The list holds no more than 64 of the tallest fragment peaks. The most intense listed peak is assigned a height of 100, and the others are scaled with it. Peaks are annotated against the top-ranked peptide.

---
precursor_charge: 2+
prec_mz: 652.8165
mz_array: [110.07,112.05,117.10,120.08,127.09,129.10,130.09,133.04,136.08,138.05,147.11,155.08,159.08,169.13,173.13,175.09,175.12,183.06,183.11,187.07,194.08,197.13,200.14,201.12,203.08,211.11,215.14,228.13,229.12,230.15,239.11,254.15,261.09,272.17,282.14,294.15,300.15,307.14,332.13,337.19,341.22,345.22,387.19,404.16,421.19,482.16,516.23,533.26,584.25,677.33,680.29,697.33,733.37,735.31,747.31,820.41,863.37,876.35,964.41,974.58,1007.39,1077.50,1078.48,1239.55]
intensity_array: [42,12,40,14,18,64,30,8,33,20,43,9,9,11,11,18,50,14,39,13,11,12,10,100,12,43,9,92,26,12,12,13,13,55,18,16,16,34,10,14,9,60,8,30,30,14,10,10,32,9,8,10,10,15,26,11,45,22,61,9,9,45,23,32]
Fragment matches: 228.13 is b2 | 964.41 is y9 | 345.22 is y3 | 175.12 is y1 | 863.37 is y8 | 1077.50 is y10 | 211.11 is b2-NH3 | 735.31 is y6 | 200.14 is a2 | 341.22 is b3 | 133.04 is immonium C(cam)
Best hit: VQLTGADC[+57.0215]DGIR, high
Calculated monoisotopic mass: 1303.6190 Da
Intensity explained: 28%
Bond coverage: 6 of 11
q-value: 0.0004
Measured neutral mass: 1303.618 Da

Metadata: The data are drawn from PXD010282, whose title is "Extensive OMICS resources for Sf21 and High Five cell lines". Species in the dataset: Spodoptera frugiperda and Trichoplusia ni. Recorded for this sample: strain: Sf21; material: cells; extract: tryptic peptides, high pH reversed-phase prefractionated; method: MaxQuant Andromeda peak list, HCD FTMS. Peptides were produced with trypsin as the protease. The software merged each recognised isotope cluster into one peak at charge 1.